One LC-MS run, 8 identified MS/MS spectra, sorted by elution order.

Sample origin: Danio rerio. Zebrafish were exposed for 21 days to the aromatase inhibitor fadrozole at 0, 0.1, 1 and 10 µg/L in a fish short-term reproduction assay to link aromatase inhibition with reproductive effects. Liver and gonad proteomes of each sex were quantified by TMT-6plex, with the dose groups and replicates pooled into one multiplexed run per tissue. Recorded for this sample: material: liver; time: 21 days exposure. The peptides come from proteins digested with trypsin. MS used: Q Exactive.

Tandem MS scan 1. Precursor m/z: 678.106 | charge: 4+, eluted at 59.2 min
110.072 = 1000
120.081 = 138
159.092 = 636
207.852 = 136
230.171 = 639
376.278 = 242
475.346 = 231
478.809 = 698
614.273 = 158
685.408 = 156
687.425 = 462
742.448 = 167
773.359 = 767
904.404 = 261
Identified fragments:
  376.28 y(1) +K[TMT6plex]
  475.35 y(2) +V
  687.43 y(4) +PD
  478.81 y(6)^2+ +LR
  685.41 y(10)^2+
  773.36 b(5)
  904.40 b(6) +M
  614.27 b(8)^2+ +WH
  110.07 imm. H
  159.09 imm. W
  230.17 tag ion
Best candidate: [TMT6plex]-EDQGNMWHLAQVDLRPDVK[TMT6plex]
Confidence in the match: 90%
Modified residues: a TMT 6/10/11-plex tag on the N-terminus and a TMT 6/10/11-plex tag on K19; Protein: MAM and LDL-receptor class A domain-containing protein 1 isoform X1 (wu:fb63a08, A0AC58HW96)

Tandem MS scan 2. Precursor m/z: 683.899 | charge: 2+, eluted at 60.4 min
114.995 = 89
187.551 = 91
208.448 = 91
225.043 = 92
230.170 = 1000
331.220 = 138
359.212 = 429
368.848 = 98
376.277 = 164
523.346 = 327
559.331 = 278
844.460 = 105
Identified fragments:
  376.28 y(1) +K[TMT6plex]
  523.35 y(2) +F
  359.21 b(1) +[TMT6plex]-E
  559.33 b(3) +IS
  844.46 b(6) +LGD
  331.22 a(1)
  230.17 tag ion
Best candidate: [TMT6plex]-EISLGDFK[TMT6plex]
Confidence in the match: 99%
Modified residues: a TMT 6/10/11-plex tag on the N-terminus and a TMT 6/10/11-plex tag on K8; Protein: Thioredoxin-dependent peroxide reductase, mitochondrial (prdx3, Q5BJB9)

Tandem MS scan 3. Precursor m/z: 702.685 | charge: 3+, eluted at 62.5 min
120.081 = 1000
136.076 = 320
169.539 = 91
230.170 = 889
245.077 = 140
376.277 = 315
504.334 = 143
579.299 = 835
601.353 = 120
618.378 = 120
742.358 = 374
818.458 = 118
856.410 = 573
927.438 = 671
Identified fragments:
  376.28 y(1) +K[TMT6plex]
  504.33 y(2) +Q
  618.38 y(3) +N
  818.46 y(5) +EA
  579.30 b(3) +[TMT6plex]-SFD
  742.36 b(4) +Y
  856.41 b(5) +N
  927.44 b(6) +A
  601.35 y(3)-NH3
  245.08 internal DE
  120.08 imm. F
  136.08 imm. Y
  230.17 tag ion
Best candidate: [TMT6plex]-SFDYNAFVDEANQK[TMT6plex]
Confidence in the match: 99%
Modified residues: a TMT 6/10/11-plex tag on the N-terminus and a TMT 6/10/11-plex tag on K14; Protein: Apolipoprotein Bb, tandem duplicate 1 isoform X1 (apobb.1, A0A8M2B7H0)

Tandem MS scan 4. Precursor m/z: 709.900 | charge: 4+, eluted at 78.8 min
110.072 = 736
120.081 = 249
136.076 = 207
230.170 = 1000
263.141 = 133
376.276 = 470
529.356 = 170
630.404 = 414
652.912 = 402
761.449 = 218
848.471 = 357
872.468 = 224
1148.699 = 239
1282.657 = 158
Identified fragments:
  376.28 y(1) +K[TMT6plex]
  652.91 y(7)^2+
  529.36 b(3) +[TMT6plex]-VLS
  630.40 b(4) +T
  761.45 b(5) +M
  848.47 b(6) +S
  1282.66 b(10)
  110.07 imm. H
  136.08 imm. Y
  230.17 tag ion
Best candidate: [TMT6plex]-VLSTMSVGYDHLSLEELK[TMT6plex]K[TMT6plex]
Confidence in the match: 90%
Modified residues: a TMT 6/10/11-plex tag on the N-terminus, a TMT 6/10/11-plex tag on K18 and a TMT 6/10/11-plex tag on K19; Protein: Glyoxylate reductase/hydroxypyruvate reductase (grhprb, F1QYH7)

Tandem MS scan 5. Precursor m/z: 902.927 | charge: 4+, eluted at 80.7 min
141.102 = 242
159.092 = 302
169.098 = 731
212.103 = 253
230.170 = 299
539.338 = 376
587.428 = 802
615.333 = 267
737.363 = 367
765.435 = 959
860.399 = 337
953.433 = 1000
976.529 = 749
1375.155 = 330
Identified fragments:
  539.34 y(2) +YK[TMT6plex]
  765.44 y(4) +PE
  976.53 y(6) +PN
  587.43 b(1) +[TMT6plex]-K[TMT6plex]
  615.33 b(6)^2+
  737.36 b(8)^2+ +ED
  860.40 b(10)^2+ +MD
  953.43 b(12)^2+ +GE
  141.10 internal PA-CO
  169.10 internal PA
  212.10 internal PN
  159.09 imm. W
  230.17 tag ion
Best candidate: [TMT6plex]-K[TMT6plex]PEDWDEDMDGEWEPAMIPNPEYK[TMT6plex]
Confidence in the match: 90%
Modified residues: a TMT 6/10/11-plex tag on the N-terminus, a TMT 6/10/11-plex tag on K1 and a TMT 6/10/11-plex tag on K24; Protein: Calreticulin (calr3b, A0A0R4IL29)

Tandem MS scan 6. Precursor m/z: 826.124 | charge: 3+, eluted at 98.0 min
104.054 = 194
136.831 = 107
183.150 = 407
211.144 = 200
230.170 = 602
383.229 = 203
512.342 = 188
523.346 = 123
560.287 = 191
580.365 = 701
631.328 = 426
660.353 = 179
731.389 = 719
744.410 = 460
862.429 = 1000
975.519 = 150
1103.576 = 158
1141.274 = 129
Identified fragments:
  523.35 y(2) +FK[TMT6plex]
  580.37 y(3) +G
  660.35 b(6)
  731.39 b(7) +A
  862.43 b(8) +M
  975.52 b(9) +L
  1103.58 b(10) +Q
  183.15 internal PL-CO
  211.14 internal PL
  104.05 imm. M
  230.17 tag ion
Best candidate: [TMT6plex]-AGGSASAMLQPLLDNQIGFK[TMT6plex]
Confidence in the match: 90%
Modified residues: a TMT 6/10/11-plex tag on the N-terminus and a TMT 6/10/11-plex tag on K20; Protein: Proteasome subunit beta type-1 (psmb1, Q6DRF3)

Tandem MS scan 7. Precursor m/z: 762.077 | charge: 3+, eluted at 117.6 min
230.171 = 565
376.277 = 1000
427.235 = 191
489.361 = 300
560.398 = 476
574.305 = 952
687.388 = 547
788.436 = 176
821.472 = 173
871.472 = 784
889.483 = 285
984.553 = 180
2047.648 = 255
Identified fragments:
  376.28 y(1) +K[TMT6plex]
  489.36 y(2) +I
  560.40 y(3) +A
  821.47 y(5) +C[Carbamidomethyl]T
  574.31 b(4)
  687.39 b(5) +L
  788.44 b(6) +T
  889.48 b(7) +T
  871.47 b(7)-H2O
  984.55 b(8)-H2O
  230.17 tag ion
Best candidate: [TMT6plex]-GTGELTTLLNSM[Oxidation]C[Carbamidomethyl]TAIK[TMT6plex]
Confidence in the match: 99%
Modified residues: a TMT 6/10/11-plex tag on the N-terminus, oxidation on M12, carbamidomethylation on C13 and a TMT 6/10/11-plex tag on K17; Protein: Fructose-1,6-bisphosphatase 1 (fbp1b, Q7T337)

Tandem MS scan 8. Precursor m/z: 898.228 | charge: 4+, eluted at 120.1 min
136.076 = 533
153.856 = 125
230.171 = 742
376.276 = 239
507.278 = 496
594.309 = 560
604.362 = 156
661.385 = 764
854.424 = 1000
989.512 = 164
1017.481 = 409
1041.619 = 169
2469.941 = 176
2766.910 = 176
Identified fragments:
  376.28 y(1) +K[TMT6plex]
  604.36 y(3) +NN
  661.39 y(4) +G
  507.28 b(2) +[TMT6plex]-NY
  594.31 b(3) +S
  854.42 b(5) +PY
  1017.48 b(6) +Y
  136.08 imm. Y
  230.17 tag ion
Best candidate: [TMT6plex]-NYSPYYNTIDDLK[TMT6plex]DQIVDLTVGNNK[TMT6plex]
Confidence in the match: 90%
Modified residues: a TMT 6/10/11-plex tag on the N-terminus, a TMT 6/10/11-plex tag on K13 and a TMT 6/10/11-plex tag on K25; Protein: Keratin, type I cytoskeletal 9 (KRT9, P35527)